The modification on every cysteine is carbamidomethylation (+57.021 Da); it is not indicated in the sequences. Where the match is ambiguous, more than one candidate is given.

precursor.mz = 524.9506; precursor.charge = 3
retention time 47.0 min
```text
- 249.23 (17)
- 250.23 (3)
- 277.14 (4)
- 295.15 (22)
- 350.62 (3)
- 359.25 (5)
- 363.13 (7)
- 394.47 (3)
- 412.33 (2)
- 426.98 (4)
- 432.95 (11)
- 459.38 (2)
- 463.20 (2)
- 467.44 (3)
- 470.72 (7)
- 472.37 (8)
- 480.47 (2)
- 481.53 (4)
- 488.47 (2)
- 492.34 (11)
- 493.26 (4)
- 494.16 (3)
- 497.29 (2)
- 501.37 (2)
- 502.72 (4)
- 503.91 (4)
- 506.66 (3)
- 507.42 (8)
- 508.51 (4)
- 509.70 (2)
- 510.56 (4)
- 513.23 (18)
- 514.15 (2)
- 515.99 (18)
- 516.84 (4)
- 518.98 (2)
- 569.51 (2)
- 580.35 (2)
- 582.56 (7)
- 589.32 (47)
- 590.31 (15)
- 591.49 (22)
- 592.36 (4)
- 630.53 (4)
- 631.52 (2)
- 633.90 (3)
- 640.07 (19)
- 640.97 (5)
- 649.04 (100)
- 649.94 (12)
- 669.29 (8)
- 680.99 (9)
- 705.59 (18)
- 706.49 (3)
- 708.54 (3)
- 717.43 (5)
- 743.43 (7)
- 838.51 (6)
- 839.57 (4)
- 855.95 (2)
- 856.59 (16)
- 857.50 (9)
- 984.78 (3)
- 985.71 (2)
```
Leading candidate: YIDHTLLKPESTR
Confidence: high, 99%
Alternative assignments: none close
PTMs: none
Chemical formula: C70H113N19O22
Calculated monoisotopic mass: 1571.8308 Da
Error: -0.5 ppm
Share of listed intensity explained: 64%
Source protein: Deoxyribose-phosphate aldolase 1 (deoC1, P61108)
Residues: 6-18
Neutral mass: 1571.830 Da
Residues the ladder does not order: H4-T5, E10-R13
Peak assignments: 249.23 -> a(2), 277.14 -> b(2), 295.15 -> y(5)++, 359.25 -> y(6)++, 432.95 -> y(11)+++, 472.37 -> y(8)++, 492.34 -> y(4), 493.26 -> y(4) iso1, 589.32 -> y(5), 590.31 -> y(5) iso1, 591.49 -> y(10)++, 640.07 -> y(11)-H2O++, 649.04 -> y(11)++, 705.59 -> y(12)++, 717.43 -> y(6), 743.43 -> b(6), 838.51 -> b(7)-H2O, 839.57 -> b(7)-H2O iso1, 856.59 -> b(7), 857.50 -> b(7) iso1

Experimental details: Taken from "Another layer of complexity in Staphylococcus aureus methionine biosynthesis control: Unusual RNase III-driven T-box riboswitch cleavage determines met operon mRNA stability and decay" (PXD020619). Source species: Staphylococcus aureus subsp. aureus str. Newman. Digestion protease: trypsin. Tandem mass spectra were obtained by CID. Fragment masses are of low resolution, good to about 0.5 m/z.